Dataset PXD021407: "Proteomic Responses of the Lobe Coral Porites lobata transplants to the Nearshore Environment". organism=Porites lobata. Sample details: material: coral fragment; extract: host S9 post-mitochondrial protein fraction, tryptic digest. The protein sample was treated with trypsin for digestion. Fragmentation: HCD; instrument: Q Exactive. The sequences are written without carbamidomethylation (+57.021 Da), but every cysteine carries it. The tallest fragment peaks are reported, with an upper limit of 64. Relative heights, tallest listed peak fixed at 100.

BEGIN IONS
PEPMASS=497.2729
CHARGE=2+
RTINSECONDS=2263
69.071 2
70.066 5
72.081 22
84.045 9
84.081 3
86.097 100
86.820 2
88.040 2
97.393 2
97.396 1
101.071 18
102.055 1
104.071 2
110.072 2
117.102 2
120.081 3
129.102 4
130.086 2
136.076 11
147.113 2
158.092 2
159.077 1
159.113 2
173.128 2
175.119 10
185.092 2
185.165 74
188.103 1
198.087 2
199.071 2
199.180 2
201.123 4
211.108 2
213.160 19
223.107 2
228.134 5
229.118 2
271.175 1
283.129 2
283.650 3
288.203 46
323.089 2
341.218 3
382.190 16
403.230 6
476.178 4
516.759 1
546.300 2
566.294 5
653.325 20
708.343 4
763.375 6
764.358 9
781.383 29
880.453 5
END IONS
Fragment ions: [(175.119, "y1 +R"), (288.203, "y2 +L"), (403.230, "y3 +D"), (566.294, "y4 +Y"), (283.650, "y4++"), (653.325, "y5 +S"), (781.383, "y6 +Q"), (880.453, "y7 +V"), (213.160, "b2 +IV"), (341.218, "b3 +Q"), (158.092, "y1-NH3"), (271.175, "y2-NH3"), (763.375, "y6-H2O"), (764.358, "y6-NH3"), (382.190, "y6-H2O++"), (185.165, "a2"), (201.123, "internal DL-CO"), (228.134, "internal VQ"), (229.118, "internal DL"), (72.081, "V immonium"), (84.045, "Q-NH3 immonium"), (86.097, "L/I immonium"), (88.040, "D immonium"), (101.071, "Q immonium"), (136.076, "Y immonium")]
Likeliest peptide: IVQSYDLR
Estimated probability: 99%
Molecular formula: C44H72N12O14
Calculated mass: 992.5291 Da
Explained intensity: 87%
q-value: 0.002
Protein match: Glycosyl transferase family 1 domain-containing protein (PLOB_00045706, A0ABN8N6B5)